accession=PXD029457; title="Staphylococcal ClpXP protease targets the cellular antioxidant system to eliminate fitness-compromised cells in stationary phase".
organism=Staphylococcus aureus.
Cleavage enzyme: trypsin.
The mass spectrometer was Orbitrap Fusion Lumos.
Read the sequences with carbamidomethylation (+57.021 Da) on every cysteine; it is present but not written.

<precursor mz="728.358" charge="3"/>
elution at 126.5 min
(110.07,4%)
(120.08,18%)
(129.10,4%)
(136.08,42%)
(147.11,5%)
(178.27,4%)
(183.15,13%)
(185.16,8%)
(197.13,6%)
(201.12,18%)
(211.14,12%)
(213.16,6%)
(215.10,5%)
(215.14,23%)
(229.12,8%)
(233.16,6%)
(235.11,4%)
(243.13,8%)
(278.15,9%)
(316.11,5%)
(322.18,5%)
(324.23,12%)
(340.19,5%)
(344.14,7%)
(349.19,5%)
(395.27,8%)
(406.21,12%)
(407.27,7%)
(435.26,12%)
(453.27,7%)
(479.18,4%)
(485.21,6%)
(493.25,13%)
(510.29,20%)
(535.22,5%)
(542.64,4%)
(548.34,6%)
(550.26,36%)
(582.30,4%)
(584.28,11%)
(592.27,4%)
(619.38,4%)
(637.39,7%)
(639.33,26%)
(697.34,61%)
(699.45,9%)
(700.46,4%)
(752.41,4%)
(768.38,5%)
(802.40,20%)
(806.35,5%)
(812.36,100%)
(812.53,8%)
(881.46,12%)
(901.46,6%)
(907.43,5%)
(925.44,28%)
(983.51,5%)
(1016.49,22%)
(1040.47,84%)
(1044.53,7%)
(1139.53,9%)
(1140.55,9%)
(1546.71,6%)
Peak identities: 147.11 (y1), 278.15 (y2), 349.19 (y3), 406.21 (y4), 493.25 (y5), 550.26 (y6), 697.34 (y7), 812.36 (y8), 925.44 (y9), 1040.47 (y10), 1139.53 (y11), 243.13 (b2), 340.19 (b3), 453.27 (b4), 637.39 (b6), 752.41 (b7), 881.46 (b8), 1044.53 (b9), 129.10 (y1-18), 907.43 (y9-18), 322.18 (b3-18), 435.26 (b4-18), 548.34 (b5-18), 619.38 (b6-18), 215.14 (a2), 183.15 (LP-28 internal), 201.12 (DI-28 internal), 211.14 (LP internal), 215.10 (VD internal), 229.12 (DI internal), 316.11 (ADE internal), 324.23 (LPI internal), 344.14 (DID internal), 395.27 (PILA internal), 479.18 (ADEY internal), 510.29 (PILAD internal), 639.33 (PILADE internal), 120.08 (Imm-F), 136.08 (Imm-Y)
Proposed peptide: ELPILADEYVDIDFGSGAMK
P(correct): 0.99
Calculated mass: 2182.0504 Da